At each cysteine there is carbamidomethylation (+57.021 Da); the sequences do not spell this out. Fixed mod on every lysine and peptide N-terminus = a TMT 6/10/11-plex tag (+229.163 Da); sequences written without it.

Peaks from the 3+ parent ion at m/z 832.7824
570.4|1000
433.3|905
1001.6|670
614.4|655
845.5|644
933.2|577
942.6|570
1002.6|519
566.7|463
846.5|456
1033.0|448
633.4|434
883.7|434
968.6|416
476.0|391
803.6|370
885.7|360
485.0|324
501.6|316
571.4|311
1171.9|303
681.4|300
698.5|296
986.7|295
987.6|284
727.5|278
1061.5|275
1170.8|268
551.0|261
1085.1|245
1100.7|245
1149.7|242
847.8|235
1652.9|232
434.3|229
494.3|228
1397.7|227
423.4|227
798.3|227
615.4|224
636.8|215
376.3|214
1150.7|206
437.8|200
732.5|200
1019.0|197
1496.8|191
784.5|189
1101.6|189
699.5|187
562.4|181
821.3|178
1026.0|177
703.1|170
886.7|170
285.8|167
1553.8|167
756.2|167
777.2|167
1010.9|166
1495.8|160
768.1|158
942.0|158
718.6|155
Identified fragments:
- 285.8: y3++
- 376.3: y1
- 423.4: y5++
- 433.3: y2
- 434.3: y2 isotope
- 501.6: y7++
- 551.0: y8++
- 566.7: b9-H2O++
- 570.4: y3
- 571.4: y3 isotope
- 614.4: b4
- 615.4: b4 isotope
- 681.4: y4-NH3
- 698.5: y4
- 727.5: b5
- 756.2: y11++
- 768.1: b13-H2O++
- 777.2: b13++
- 784.5: b6
- 845.5: y5
- 885.7: y14++ or b7
- 942.0: y15++
- 968.6: b8-H2O
- 986.7: b8
- 1001.6: y7
- 1002.6: y7 isotope
- 1100.7: y8
- 1101.6: y8 isotope
- 1149.7: b9
- 1150.7: b9 isotope
- 1495.8: b12
First choice: VGIDLGTTYSCVGVFQHGK
Match probability: 99%
Also possible: none
PTMs: only the fixed ones
Chemical formula: C106[13C]8H180N26[15N]2O32S
Monoisotopic mass: 2495.3248 Da
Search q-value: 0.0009
Precursor neutral mass: 2495.325 Da
Specificity: one end was not made by the enzyme
Residues whose order the peaks leave open: V1-D4, S10-C11

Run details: Source species: Homo sapiens. The digestion used trypsin. The peptide ions were fragmented by CID; the mass spectrometer was Orbitrap Fusion Lumos. Fragment masses are of low resolution, good to about 0.5 m/z.